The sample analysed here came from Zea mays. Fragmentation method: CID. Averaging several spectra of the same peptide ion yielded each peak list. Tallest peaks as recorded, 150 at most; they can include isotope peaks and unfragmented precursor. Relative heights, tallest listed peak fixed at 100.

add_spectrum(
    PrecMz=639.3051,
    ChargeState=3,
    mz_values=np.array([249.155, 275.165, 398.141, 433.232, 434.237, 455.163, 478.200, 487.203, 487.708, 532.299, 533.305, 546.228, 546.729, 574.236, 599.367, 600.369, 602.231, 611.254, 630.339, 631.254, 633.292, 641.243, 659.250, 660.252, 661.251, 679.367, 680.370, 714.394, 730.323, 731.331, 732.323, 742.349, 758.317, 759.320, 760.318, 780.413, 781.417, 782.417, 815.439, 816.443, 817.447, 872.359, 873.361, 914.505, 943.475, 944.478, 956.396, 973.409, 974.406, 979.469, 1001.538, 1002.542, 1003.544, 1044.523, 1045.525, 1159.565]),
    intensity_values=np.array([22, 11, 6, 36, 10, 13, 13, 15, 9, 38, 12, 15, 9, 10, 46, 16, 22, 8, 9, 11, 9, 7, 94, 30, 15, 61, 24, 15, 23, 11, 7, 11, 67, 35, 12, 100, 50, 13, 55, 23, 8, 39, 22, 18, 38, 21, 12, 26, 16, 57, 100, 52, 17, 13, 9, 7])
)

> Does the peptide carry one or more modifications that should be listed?
The answer is no.

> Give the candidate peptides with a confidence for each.
  HMEGFGVNTYTFVSAAGK	0.99

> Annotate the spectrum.
mz,ion
275.165,y3
398.141,b3
433.232,y5
434.237,y5 isotope
455.163,b4
478.200,b9-H2O 2+
487.203,b9 2+
487.708,b9 2+ isotope
532.299,y6
533.305,y6 isotope
574.236,a5
602.231,b5
631.254,a6
633.292,precursor-H2O 3+
641.243,b6-H2O
659.250,b6
660.252,b6 isotope
661.251,b6 2nd isotope
679.367,y7
680.370,y7 isotope
730.323,a7
731.331,a7 isotope
732.323,a7 2nd isotope
758.317,b7
759.320,b7 isotope
760.318,b7 2nd isotope
780.413,y8
781.417,y8 isotope
782.417,y8 2nd isotope
872.359,b8
873.361,b8 isotope
943.475,y9
944.478,y9 isotope
973.409,b9
974.406,b9 isotope
1044.523,y10
1045.525,y10 isotope

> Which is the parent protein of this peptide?
Catalase isozyme 3 (CAT3, P18123), residues 203 to 220.

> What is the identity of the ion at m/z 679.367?
The ion at m/z 679.367 is y7, corresponding to the last 7 residues (FVSAAGK), charge 1+.